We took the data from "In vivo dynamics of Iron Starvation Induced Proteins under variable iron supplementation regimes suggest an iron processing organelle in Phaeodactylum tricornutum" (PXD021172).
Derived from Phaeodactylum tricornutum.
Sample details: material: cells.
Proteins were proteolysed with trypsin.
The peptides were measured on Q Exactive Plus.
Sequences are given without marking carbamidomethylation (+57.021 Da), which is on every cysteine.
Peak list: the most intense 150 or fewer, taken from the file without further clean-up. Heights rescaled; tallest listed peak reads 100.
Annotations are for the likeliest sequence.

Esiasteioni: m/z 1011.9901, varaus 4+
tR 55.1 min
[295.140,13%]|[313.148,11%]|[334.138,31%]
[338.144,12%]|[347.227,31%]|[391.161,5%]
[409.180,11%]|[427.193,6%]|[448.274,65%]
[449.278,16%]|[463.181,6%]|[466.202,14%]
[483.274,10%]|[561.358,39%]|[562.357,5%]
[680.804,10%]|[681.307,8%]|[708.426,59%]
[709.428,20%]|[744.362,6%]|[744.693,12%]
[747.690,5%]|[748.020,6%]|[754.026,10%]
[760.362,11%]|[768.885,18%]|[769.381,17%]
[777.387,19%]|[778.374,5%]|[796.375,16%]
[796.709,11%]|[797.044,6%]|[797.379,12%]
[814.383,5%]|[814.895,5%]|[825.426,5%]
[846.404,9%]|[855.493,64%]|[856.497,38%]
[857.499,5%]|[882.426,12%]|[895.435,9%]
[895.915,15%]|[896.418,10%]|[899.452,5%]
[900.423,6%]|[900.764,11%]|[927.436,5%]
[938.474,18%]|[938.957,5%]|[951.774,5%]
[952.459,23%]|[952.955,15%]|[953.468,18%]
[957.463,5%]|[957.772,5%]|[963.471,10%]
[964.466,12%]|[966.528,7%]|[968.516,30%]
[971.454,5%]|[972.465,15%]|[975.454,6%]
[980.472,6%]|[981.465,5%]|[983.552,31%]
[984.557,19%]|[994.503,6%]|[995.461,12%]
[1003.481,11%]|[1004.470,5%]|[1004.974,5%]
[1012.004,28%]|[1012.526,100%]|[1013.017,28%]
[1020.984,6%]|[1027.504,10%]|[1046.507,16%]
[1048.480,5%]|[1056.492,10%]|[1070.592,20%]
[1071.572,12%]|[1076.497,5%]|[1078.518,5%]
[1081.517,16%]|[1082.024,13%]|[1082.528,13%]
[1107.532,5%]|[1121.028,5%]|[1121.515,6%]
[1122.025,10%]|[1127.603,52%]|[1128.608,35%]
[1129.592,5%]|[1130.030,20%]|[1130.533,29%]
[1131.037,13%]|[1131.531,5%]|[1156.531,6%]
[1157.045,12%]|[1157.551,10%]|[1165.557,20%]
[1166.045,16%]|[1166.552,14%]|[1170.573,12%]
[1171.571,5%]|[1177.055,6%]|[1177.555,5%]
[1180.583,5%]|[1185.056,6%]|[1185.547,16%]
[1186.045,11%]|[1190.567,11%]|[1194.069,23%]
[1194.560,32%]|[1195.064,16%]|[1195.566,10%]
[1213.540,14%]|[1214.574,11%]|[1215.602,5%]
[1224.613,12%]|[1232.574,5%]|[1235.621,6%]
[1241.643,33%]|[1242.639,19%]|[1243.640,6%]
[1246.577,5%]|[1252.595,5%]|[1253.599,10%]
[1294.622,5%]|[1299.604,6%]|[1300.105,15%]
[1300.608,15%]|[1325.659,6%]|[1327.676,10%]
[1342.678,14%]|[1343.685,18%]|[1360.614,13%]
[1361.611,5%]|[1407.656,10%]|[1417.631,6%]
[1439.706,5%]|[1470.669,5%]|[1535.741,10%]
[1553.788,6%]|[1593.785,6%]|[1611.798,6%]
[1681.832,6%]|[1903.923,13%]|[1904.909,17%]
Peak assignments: nothing assigned
Top hit: unknown